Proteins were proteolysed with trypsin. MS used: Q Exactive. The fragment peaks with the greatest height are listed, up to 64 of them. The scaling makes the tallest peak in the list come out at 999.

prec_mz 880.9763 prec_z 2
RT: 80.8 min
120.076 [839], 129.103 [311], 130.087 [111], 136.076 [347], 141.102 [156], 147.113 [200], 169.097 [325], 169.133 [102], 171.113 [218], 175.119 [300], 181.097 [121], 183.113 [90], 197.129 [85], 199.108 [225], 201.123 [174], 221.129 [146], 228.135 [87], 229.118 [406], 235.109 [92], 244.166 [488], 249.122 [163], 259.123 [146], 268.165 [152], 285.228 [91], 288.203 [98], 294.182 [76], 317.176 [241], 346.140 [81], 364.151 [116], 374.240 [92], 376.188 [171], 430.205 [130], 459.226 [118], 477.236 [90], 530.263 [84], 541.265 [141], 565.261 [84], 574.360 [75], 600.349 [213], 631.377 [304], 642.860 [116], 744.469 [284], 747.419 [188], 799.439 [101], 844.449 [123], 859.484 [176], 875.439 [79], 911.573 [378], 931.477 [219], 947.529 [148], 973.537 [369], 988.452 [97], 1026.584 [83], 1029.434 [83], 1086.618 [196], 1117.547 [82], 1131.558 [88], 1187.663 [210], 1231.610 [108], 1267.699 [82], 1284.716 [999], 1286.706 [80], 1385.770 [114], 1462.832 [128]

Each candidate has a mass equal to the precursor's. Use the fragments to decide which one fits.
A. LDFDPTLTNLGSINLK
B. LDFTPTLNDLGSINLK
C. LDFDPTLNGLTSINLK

Choose B, LDFTPTLNDLGSINLK. Matched b and y ions stand at 8 for A, 15 for B and 6 for C.

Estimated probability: 99%
Ion assignments: y1 147.113; y3 374.240; y5 574.360; y6 631.377; y7 744.469; y8 859.484; y9 973.537; y10 1086.618; y11 1187.663; y12 1284.716; y12(2+) 642.860; y13 1385.770; b2 229.118; b3 376.188; b4 477.236; y1-H2O 129.103; y1-NH3 130.087; y12-NH3 1267.699; b4-H2O 459.226; a2 201.123; int(DFT-H2O) 346.140; int(DFT) 364.151; int(PTLND) 541.265